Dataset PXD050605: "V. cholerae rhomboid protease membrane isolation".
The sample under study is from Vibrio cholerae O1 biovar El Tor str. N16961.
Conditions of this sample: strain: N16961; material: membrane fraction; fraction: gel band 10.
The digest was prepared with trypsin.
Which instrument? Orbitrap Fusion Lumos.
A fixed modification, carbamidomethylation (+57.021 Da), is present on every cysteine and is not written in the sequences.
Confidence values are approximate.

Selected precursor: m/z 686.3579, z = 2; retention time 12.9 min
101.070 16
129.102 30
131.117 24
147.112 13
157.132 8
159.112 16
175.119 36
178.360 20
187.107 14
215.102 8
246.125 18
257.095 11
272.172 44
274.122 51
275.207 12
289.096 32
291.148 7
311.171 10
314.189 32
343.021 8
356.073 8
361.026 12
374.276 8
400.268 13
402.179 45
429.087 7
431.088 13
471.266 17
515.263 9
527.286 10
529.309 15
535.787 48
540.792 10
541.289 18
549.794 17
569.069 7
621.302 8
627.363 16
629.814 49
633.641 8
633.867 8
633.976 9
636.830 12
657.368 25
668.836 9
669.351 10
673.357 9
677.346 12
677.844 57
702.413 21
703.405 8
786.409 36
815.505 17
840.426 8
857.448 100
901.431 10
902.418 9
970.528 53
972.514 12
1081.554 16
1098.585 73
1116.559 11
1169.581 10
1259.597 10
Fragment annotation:
- imm(Q), 101.070
- y1, 175.119
- a2, 246.125
- y2, 272.172
- b2, 274.122
- int CQ, 289.096
- y3, 400.268
- b3, 402.179
- b4, 515.263
- y4, 529.309
- y9-18(2+), 540.792
- y9-17(2+), 541.289
- y9(2+), 549.794
- y10-17(2+), 621.302
- y10(2+), 629.814
- y5, 657.368
- precursor-18(2+), 677.346
- precursor-17(2+), 677.844
- y6, 786.409
- y7-17, 840.426
- y7, 857.448
- y8, 970.528
- y9-17, 1081.554
- y9, 1098.585
Call: ICQIAEQEKPR [99%]
Modifications: only the fixed ones; Elemental formula: C57H98N18O19S; Calculated mass: 1370.6976 Da; Precursor mass error: +2.6 ppm; Intensity explained: 59%; Protein match: DNA repair protein RadA (radA, Q9KPM4); Position in protein: 161-171; Neutral mass: 1370.701 Da